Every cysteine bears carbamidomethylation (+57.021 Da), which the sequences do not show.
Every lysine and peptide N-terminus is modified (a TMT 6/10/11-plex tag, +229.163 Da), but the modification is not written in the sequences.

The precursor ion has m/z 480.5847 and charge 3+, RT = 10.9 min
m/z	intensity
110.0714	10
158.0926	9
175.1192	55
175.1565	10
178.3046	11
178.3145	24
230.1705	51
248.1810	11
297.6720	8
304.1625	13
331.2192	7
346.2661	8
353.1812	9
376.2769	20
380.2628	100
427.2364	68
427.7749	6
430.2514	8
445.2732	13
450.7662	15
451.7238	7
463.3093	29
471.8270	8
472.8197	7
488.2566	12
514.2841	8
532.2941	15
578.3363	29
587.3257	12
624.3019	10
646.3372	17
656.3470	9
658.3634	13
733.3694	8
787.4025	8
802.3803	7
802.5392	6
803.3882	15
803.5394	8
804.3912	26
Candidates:
1. TNSNSEDSK [99%]
Matched intensity: 26%
Bond coverage: 7 of 8
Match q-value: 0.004
Order not shown by the fragments: N2-S3
Labelled peaks: [(230.17, "cleaved tag"), (331.22, "b1"), (376.28, "y1"), (463.31, "y2"), (514.28, "b3-H2O"), (532.29, "b3"), (578.34, "y3"), (646.34, "b4"), (733.37, "b5")]

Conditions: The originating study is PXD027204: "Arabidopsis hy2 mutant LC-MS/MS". In terms of species, the sample is from Arabidopsis thaliana. Sample details: strain: Col-4; material: seedlings; genotype: wild type; medium: half-strength Murashige and Skoog, 1% sucrose, agar; fraction: 5. Proteolysis was carried out with trypsin. Tandem mass spectra were obtained on Orbitrap Fusion Lumos by means of HCD fragmentation.